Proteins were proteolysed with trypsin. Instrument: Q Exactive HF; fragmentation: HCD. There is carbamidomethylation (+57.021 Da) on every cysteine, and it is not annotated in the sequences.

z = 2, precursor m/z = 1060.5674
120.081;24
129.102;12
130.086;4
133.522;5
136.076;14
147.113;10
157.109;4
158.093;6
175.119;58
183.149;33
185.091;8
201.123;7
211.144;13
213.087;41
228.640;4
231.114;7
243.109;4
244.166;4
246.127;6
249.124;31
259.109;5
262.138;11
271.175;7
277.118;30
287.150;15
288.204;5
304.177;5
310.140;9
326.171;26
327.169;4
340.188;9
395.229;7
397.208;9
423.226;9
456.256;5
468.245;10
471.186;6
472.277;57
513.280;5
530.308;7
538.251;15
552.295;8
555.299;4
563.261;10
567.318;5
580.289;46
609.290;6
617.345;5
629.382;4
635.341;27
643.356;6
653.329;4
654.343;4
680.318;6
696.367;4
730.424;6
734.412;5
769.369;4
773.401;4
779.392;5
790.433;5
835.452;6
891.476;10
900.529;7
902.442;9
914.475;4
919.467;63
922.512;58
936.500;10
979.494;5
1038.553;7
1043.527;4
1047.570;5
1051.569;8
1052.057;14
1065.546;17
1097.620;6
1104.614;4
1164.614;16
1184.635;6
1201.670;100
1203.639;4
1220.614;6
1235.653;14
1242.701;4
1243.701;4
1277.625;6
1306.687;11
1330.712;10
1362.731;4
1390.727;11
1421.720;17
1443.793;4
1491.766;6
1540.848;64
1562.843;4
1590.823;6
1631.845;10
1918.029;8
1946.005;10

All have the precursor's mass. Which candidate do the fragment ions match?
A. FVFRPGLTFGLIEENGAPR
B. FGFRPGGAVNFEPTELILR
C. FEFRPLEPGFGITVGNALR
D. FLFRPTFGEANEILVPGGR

Choose C, FEFRPLEPGFGITVGNALR. How many b and y ions does each candidate match? 2 for A, 4 for B, 22 for C and 2 for D.

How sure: firm, 99%
Matched peaks: 120.081 Imm-F; 157.109 y1-H2O; 158.093 y1-NH3; 175.119 y1; 183.149 int. PL-CO; 201.123 int. TV; 211.144 int. PL; 243.109 int. GNA; 249.124 a2; 259.109 b2-H2O; 271.175 y2-NH3; 277.118 b2; 288.204 y2; 304.177 int. FR; 340.188 int. PLE; 397.208 int. LEPG; 456.256 y4-NH3; 513.280 y5-NH3; 530.308 y5; 552.295 a4; 563.261 b4-NH3; 580.289 b4; 629.382 y6; 730.424 y7; 773.401 b6-NH3; 790.433 b6; 891.476 a7; 900.529 y9; 902.442 b7-NH3; 919.467 b7; 922.512 y17++; 1051.569 p-H2O++; 1052.057 p-NH3++; 1104.614 y11; 1184.635 y12-NH3; 1201.670 y12; 1220.614 b10; 1277.625 b11; 1330.712 y13; 1390.727 b12; 1443.793 y14; 1491.766 b13; 1540.848 y15; 1562.843 a14; 1590.823 b14; 1918.029 a18; 1946.005 b18